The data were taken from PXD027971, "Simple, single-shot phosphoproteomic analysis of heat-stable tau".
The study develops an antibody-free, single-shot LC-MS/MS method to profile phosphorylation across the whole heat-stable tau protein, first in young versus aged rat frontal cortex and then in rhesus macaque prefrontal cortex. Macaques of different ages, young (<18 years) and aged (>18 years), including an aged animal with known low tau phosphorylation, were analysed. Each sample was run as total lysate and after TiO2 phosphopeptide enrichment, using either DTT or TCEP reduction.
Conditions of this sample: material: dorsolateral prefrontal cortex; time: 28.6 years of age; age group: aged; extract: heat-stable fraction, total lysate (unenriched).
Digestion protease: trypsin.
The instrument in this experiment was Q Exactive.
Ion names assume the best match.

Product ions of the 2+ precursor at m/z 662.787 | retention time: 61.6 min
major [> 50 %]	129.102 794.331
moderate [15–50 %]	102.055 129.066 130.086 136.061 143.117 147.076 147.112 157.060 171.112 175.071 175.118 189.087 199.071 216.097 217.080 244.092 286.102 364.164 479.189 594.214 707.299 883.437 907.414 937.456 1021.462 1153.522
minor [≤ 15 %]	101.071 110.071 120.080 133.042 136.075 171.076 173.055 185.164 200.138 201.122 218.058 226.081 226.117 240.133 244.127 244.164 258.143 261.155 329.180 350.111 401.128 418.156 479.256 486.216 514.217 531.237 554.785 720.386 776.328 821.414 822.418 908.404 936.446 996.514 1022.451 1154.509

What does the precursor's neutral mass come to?
1323.559 Da, obtained as 2 × (m/z − 1.00728).

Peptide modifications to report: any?
No reportable modification.

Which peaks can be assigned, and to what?
* 147.11 = y1+
* 261.16 = y2+
* 364.16 = y3+
* 479.19 = y4+
* 594.21 = y5+
* 707.30 = y6+
* 794.33 = y7+
* 907.41 = y8+
* 1021.46 = y9+
* 175.07 = b2+
* 418.16 = b4+
* 531.24 = b5+
* 129.10 = y1-H2O+
* 130.09 = y1-NH3+
* 244.13 = y2-NH3+
* 776.33 = y7-H2O+
* 157.06 = b2-H2O+
* 286.10 = b3-H2O+
* 401.13 = b4-NH3+
* 514.22 = b5-NH3+
* 147.08 = a2+
* 102.06 = imm(E)

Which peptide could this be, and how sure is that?
SSENLSLDDCNK
Confidence: secure, 99%
Competing matches: none

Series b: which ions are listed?
b2, b4 and b5.

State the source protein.
MAP7 domain-containing protein 2 (Map7d2, D4A4L4, Rattus norvegicus), residues 733 to 744; number of other genes with the same peptide: 2.